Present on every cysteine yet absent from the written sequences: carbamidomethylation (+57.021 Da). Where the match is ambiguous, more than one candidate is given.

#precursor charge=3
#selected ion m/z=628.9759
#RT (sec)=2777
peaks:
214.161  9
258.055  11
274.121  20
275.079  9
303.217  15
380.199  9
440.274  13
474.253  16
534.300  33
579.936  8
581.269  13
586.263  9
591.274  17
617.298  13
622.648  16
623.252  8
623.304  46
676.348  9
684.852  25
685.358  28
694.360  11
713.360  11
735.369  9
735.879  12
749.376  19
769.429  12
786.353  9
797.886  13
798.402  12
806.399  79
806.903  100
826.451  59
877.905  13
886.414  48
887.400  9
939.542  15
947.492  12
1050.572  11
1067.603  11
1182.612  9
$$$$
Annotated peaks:
303.217  y2 +KR
440.274  y3 +H
769.429  y6 +DLT
826.451  y7 +G
939.542  y8 +L
1067.603  y9 +Q
534.300  y9(2+)
1182.612  y10 +D
684.852  y11(2+) +W
749.376  y12(2+) +E
806.399  y13(2+) +N
886.414  y14(2+) +C
591.274  y14(3+)
274.121  b2 +IC
1050.572  y9-17
676.348  y11-17(2+)
797.886  y13-17(2+)
877.905  y14-17(2+)
623.304  parent-17(3+)
275.079  CN internal
685.358  y11(2+) 13C
806.903  y13(2+) 13C
Best match: ICNEWDQLGDLTHKR
Est. probability: 99%
Modifications: only the fixed ones | Elemental formula: C80H125N25O26S | Mass error: +5.9 ppm | Share of listed intensity explained: 75% | Bonds covered: 11 of 14 | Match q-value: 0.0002

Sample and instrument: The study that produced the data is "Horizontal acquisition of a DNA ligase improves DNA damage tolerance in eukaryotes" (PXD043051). Organism of origin: Adineta vaga. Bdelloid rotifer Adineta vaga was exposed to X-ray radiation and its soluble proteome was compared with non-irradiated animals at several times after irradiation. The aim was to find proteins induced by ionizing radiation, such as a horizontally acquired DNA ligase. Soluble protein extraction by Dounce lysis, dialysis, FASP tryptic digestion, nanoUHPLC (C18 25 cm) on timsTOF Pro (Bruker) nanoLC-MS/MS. The sample: material: whole animal soluble protein extract. Enzymatic digestion was performed using trypsin. The spectra were recorded on timsTOF Pro.